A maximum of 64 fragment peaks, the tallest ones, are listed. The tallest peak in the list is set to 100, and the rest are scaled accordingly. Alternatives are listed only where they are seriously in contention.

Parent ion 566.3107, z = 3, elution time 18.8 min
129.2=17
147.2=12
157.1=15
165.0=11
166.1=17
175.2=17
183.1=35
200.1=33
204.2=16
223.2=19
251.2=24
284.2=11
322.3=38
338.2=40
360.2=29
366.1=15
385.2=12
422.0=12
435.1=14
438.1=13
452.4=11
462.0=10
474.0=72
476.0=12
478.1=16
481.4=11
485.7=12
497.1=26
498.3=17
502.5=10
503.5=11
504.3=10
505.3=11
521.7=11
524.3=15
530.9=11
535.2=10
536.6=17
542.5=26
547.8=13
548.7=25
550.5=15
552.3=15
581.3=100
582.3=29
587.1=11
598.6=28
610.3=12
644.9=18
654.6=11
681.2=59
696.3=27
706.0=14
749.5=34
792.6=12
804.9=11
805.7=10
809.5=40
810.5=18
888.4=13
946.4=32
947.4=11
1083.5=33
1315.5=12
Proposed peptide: AQSTLIHHQAIHGVGK (0.99)
PTMs: none | Precursor error: -3.9 ppm | Share of listed intensity explained: 40% | Bond coverage: 11 of 15 | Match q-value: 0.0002 | Measured neutral mass: 1695.910 Da | Stretches of unproven order: A1-Q2, T4-I6, G13-V14
Marked peaks:
y1 147.2
y2 204.2
y4 360.2
y5 497.1
y6 610.3
y7 681.2
y8 809.5
y9 946.4
y9^2 474.0
y10 1083.5
y10^2 542.5
y13^2 706.0
y14^2 749.5
b2 200.1
b8 888.4
b2-NH3 183.1
b10-H2O^2 535.2
y8+i 810.5
y9+i 947.4

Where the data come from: The sample is from Homo sapiens. Sample details: run type: fraction series; strain: HCCLM3; material: cultured cells; health: hepatocellular carcinoma; medium: DMEM with 10% fetal bovine serum; extract: whole-cell lysate tryptic peptides, high-pH reversed-phase fractionated; fraction: 5. The enzyme used for digestion was trypsin. Run on Q Exactive HF, fragmented with HCD. Expect fragment mass errors of up to 0.5 m/z.